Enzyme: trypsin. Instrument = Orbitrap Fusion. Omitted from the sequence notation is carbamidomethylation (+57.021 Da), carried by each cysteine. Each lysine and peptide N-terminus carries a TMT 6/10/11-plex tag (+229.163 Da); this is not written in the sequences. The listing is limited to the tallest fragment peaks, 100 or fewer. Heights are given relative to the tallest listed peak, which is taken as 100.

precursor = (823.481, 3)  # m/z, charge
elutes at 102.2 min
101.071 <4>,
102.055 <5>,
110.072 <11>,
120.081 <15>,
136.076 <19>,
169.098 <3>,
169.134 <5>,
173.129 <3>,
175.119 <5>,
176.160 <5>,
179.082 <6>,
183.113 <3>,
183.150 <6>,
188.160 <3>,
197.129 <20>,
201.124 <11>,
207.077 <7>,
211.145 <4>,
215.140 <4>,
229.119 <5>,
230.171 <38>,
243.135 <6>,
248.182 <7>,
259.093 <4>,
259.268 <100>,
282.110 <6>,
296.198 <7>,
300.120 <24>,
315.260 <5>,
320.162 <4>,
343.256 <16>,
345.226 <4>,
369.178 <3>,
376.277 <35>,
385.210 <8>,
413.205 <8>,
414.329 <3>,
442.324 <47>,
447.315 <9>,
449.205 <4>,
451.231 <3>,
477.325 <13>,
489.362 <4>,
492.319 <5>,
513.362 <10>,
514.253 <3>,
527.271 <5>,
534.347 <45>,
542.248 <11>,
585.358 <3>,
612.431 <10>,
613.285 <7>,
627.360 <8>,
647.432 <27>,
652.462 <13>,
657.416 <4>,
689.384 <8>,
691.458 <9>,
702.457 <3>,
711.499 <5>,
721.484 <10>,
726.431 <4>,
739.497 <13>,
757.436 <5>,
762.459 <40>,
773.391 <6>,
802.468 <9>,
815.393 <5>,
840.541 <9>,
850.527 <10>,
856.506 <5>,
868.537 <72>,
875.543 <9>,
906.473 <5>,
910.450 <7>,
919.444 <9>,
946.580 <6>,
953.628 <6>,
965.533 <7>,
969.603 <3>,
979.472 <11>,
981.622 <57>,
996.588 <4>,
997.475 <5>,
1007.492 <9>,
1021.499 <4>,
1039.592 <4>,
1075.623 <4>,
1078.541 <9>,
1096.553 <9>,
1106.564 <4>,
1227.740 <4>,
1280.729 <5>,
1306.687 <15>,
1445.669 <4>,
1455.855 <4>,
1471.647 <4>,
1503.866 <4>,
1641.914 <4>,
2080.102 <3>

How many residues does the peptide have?
It contains 19 residues.

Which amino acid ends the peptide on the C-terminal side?
K (lysine).

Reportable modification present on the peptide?
None to report.

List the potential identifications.
IVPISEIPSDLEAIDIGTK (99%)

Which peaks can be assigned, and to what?
868.537 b6, 981.622 b7, 442.324 b2, 534.347 y3, 762.459 y5, 230.171 intact tag, 376.277 y1, 647.432 y4, 300.120 internal PSD, 197.129 internal VP, 343.256 b1, 739.497 b5, 652.462 b4, 477.325 y2, 201.124 internal IS, 542.248 internal PSDLE, 850.527 b6-H2O, 721.484 b5-H2O, 840.541 a6, 875.543 y6, 413.205 internal IPSD, 965.533 y16++, 613.285 internal PSDLEA, 243.135 internal EI, 953.628 a7, 282.110 internal PSD-H2O, 183.150 internal PI-CO, 946.580 y7, 229.119 internal DL, 1280.729 b10, 711.499 a5, 169.134 internal VP-CO, 102.055 imm(E), 315.260 a1, 215.140 internal EI-CO, 211.145 internal PI, 1075.623 y8, 414.329 a2, 183.113 internal IS-H2O, 173.129 internal IS-CO

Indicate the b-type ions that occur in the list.
b1, b2, b4, b5, b6, b7 and b10.

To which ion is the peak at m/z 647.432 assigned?
The peak at m/z 647.432 is y4: the last 4 residues (IGTK), charge 1+.

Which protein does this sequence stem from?
Phosphoglycerate kinase (pgk, P40924), residues 280 to 298.